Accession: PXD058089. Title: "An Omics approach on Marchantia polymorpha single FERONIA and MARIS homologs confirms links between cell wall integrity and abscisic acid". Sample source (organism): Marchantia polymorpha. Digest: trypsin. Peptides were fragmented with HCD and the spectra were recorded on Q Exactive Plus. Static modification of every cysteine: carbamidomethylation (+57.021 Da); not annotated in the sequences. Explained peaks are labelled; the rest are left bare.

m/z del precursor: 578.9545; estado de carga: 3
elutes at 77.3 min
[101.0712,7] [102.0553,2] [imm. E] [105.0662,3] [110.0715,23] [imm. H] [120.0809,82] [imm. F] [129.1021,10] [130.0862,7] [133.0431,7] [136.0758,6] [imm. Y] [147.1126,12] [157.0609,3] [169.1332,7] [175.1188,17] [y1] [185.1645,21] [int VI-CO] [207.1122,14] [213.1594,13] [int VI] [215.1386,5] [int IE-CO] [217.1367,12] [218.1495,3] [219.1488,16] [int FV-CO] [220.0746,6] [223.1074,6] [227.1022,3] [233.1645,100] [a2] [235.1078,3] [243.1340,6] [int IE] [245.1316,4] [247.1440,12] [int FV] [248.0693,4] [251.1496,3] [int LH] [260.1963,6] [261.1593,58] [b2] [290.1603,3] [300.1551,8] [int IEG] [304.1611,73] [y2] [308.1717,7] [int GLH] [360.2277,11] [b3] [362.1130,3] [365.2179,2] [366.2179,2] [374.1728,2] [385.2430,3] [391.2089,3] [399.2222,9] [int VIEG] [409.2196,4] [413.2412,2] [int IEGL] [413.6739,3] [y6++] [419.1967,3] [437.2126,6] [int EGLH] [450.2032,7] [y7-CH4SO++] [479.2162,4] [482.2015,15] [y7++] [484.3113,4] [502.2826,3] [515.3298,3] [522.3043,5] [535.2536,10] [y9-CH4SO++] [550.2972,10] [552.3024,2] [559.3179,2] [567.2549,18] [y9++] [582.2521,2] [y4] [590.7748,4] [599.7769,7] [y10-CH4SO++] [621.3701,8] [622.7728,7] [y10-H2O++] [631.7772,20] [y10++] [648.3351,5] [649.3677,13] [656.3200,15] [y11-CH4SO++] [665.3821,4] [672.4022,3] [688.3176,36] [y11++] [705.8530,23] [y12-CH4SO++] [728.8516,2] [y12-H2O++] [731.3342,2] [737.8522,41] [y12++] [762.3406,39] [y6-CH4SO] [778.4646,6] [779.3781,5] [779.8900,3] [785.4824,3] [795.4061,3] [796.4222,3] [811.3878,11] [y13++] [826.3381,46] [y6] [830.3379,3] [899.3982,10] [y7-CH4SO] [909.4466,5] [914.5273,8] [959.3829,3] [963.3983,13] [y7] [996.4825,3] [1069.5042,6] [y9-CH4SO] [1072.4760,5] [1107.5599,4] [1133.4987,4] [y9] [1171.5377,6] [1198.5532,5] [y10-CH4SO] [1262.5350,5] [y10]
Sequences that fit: {"IFVIEGLHPM(+15.99)YDER": "almost certain, 99%"}
Mods: oxidation on M10
Elemental formula: C79H119N19O23S
From protein: Phosphoribulokinase (AXG93_4225s1160, A0A176WTE0)
Organism: Marchantia polymorpha